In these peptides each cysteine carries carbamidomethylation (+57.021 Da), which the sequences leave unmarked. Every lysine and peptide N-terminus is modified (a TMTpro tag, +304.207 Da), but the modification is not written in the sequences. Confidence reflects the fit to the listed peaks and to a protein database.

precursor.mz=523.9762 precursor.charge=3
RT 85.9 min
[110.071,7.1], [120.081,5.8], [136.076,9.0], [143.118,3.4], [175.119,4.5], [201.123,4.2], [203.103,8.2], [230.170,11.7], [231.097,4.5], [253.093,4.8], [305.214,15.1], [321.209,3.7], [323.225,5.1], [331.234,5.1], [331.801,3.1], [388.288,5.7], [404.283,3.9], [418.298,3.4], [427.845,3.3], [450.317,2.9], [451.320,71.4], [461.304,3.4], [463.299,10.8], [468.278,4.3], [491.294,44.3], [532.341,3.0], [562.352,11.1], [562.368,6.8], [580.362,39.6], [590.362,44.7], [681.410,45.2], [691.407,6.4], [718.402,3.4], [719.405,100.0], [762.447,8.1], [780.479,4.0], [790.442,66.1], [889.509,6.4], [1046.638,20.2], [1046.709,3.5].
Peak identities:
451.320	y1
580.362	y2
681.410	y3
780.479	y4
491.294	b1
590.362	b2
719.405	b3
790.442	b4
889.509	b5
562.352	y2-18
463.299	a1
562.368	a2
691.407	a3
762.447	a4
201.123	int VT
203.103	int TE-28
231.097	int TE
305.214	cleaved tag
Hits:
* WVEAVTEK (99%)
Theoretical neutral mass: 1568.9059 Da
Matched intensity: 80%
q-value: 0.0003
Protein: LIM domain only 7 (Lmo7, A0AAQ4VMW3)
Location: 21-28
Organism: Mus musculus

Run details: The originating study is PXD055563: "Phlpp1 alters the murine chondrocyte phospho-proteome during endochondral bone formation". The sample analysed here came from Mus musculus. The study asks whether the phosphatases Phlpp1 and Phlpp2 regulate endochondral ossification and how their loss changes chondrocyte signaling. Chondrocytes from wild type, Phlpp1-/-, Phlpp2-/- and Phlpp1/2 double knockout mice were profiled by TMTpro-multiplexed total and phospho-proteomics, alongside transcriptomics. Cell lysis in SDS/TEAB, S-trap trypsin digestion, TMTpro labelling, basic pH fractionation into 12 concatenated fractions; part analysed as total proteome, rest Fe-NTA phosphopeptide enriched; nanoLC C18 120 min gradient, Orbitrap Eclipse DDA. Experimental condition: material: chondrocytes; extract: total protein (unenriched); fraction: 07. Proteins were proteolysed with trypsin.